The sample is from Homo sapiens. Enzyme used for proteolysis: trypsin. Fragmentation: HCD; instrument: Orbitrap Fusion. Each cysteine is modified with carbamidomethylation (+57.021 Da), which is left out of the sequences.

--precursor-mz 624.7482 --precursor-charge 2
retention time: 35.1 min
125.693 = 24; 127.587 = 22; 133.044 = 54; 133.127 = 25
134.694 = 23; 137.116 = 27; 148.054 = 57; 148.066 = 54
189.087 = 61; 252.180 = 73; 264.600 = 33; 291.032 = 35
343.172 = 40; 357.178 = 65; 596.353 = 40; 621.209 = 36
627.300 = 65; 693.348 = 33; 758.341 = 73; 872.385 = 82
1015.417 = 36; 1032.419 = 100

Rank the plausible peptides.
1. SECNMCNTPK[Label:13C(6)15N(2)] (very high)

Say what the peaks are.
133.044 immonium C(cam) | 137.116 y1-H2O | 189.087 a2 | 252.180 y2 | 627.300 y5 | 758.341 y6 | 872.385 y7 | 1032.419 y8

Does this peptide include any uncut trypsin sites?
Missed cleavages: none.

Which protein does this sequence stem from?
Zinc finger Ran-binding domain-containing protein 2 (ZRANB2, O95218), residues 83 to 92.

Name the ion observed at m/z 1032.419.
It is y8 at m/z 1032.419: the last 8 residues (CNMCNTPK), charge 1+.